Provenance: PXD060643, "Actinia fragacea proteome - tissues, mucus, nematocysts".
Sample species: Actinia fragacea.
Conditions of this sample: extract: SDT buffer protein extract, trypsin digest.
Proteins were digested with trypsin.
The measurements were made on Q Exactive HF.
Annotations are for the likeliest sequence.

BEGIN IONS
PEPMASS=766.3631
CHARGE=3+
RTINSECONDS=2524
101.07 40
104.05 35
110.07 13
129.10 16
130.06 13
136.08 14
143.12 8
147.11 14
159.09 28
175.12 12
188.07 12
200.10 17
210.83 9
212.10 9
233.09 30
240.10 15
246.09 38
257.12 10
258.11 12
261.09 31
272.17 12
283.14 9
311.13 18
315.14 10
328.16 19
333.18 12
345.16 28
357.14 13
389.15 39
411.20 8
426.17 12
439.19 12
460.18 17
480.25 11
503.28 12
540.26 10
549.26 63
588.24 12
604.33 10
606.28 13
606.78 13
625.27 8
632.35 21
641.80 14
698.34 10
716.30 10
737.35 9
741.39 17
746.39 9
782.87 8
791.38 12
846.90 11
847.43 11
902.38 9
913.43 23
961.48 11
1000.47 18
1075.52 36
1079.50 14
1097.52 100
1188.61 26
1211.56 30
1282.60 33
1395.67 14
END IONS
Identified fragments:
147.11  y1 +K
333.18  y3 +GE
503.28  y5 +GL
604.33  y6 +T
741.39  y7 +H
913.43  y9 +GD
1000.47  y10 +S
1097.52  y11 +P
549.26  y11(2+)
1211.56  y12 +N
606.28  y12(2+)
1282.60  y13 +A
641.80  y13(2+)
1395.67  y14 +L
698.34  y14(2+)
791.38  y15(2+) +W
261.09  b2 +ME
389.15  b3 +Q
460.18  b4 +A
588.24  b5 +Q
716.30  b6 +Q
902.38  b7 +W
129.10  y1-18
1079.50  y11-18
540.26  y11-18(2+)
782.87  y15-17(2+)
846.90  y16-17(2+)
233.09  a2
200.10  internal QA
212.10  internal NP
240.10  internal EQ-18
257.12  internal QQ
258.11  internal EQ
283.14  internal ANP
315.14  internal QW
328.16  internal QAQ
357.14  internal PSGD
101.07  imm(Q)
104.05  imm(M)
110.07  imm(H)
159.09  imm(W)
606.78  y12(2+) M+1
Peptide: MEQAQQWLANPSGDHTGLGEK - high, 99%
Mods: none | Elemental formula: C97H149N29O34S | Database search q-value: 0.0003 | Source protein: Vinculin (LOC116293823, A0A6P8HPZ5) | Location: 386-406